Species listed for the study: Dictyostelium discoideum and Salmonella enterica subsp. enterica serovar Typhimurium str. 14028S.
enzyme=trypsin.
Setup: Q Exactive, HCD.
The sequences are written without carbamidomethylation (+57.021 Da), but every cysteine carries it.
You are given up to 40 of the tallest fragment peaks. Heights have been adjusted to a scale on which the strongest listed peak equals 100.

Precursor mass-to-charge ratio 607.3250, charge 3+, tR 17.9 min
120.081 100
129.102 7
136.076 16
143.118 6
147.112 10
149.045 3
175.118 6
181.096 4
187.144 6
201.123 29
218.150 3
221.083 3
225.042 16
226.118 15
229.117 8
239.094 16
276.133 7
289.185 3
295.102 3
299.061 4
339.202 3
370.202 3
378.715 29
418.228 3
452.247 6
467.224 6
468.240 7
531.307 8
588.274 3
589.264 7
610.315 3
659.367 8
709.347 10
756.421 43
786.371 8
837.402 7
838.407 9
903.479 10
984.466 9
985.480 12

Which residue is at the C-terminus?
K, lysine.

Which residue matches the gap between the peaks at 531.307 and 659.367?
The step is 128.060; glutamine (Q) has residue mass 128.059 and matches it.

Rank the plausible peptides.
LGSNYAPTIFPQLEAAK
Confidence: 0.99

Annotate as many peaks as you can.
imm. F (120.081); y1-18 (129.102); imm. Y (136.076); a2 (143.118); y1 (147.112); y2-17 (201.123); y2 (218.150); internal PQ (226.118); y3 (289.185); internal PQL (339.202); y7-17^2 (370.202); y7^2 (378.715); y4 (418.228); y8^2 (452.247); internal PQLE (468.240); y5 (531.307); b6-18 (588.274); b6-17 (589.264); internal PQLEAA (610.315); y6 (659.367); y7 (756.421); b8-18 (786.371); y8 (903.479)